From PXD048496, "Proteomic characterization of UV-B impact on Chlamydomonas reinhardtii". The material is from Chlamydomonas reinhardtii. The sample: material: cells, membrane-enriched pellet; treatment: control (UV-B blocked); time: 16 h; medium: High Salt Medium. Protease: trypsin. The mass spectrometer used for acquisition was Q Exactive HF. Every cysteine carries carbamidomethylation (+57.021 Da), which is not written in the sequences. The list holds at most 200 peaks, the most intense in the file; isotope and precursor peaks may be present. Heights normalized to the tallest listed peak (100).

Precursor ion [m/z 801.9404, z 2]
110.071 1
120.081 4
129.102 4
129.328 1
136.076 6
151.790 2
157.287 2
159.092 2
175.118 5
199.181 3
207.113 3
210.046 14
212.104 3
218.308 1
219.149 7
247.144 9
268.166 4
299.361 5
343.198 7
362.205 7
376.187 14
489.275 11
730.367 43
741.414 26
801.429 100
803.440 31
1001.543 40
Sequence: VFELIGLTPAEAQSK (prob. 90%)
PTMs: none
Formula: C73H119N17O23
Precursor mass error: -0.1 ppm
Bonds covered: 6 of 14
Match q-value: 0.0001
Organism: Chlamydomonas reinhardtii
Precursor neutral mass: 1601.866 Da
Residues the ladder does not order: V1-F2, G6-T8, P9-A12, Q13-K15
Assigned peaks: 120.081 imm. F, 129.102 y1-H2O, 219.149 a2, 247.144 b2, 362.205 y3, 376.187 b3, 489.275 b4, 730.367 y7, 1001.543 y10